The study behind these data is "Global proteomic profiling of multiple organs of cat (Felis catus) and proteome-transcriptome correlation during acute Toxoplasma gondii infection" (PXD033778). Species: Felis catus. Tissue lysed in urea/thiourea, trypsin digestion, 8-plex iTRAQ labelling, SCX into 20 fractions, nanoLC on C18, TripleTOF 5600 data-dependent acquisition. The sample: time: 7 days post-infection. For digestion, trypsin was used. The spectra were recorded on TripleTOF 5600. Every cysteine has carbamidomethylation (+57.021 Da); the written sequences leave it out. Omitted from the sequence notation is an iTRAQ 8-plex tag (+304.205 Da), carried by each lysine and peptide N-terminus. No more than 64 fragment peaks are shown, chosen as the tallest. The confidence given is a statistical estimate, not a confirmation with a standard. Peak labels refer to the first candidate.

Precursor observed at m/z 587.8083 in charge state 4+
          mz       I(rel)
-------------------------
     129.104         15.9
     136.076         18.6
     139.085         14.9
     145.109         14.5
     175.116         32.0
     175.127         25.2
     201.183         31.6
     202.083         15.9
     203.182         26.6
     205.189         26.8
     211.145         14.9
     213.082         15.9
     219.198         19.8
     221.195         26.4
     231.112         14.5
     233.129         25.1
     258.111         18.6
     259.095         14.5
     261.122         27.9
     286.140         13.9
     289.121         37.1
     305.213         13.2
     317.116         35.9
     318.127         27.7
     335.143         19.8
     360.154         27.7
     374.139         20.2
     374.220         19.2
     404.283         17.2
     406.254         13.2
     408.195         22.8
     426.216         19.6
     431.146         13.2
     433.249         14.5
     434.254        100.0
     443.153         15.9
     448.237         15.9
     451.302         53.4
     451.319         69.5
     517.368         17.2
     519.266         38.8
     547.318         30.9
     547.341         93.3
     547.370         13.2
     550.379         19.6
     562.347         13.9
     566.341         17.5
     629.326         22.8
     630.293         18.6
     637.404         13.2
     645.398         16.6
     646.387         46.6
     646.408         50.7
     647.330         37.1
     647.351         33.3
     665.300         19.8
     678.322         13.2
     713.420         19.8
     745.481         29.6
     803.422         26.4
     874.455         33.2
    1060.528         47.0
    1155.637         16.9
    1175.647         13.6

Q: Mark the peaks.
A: 434.254 -> b1; 547.341 -> b2; 646.408 -> b3; 1060.528 -> y10; 519.266 -> y4; 647.330 -> y5; 874.455 -> y8; 175.116 -> y1; 745.481 -> b4; 318.127 -> y2-NH3; 803.422 -> y7; 335.143 -> y2; 258.111 -> int(GEA); 630.293 -> y5-NH3; 448.237 -> y3; 286.140 -> int(DIG); 305.213 -> intact tag; 406.254 -> a1

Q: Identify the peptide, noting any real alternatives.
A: ELVVSNNDIGEAGVQALCR
Match probability: 99%
Could also be: none

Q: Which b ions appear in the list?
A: b1, b2, b3 and b4.

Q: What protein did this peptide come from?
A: Ribonuclease inhibitor (RNH1, A0ABI7W5Q9), residues 212 to 230.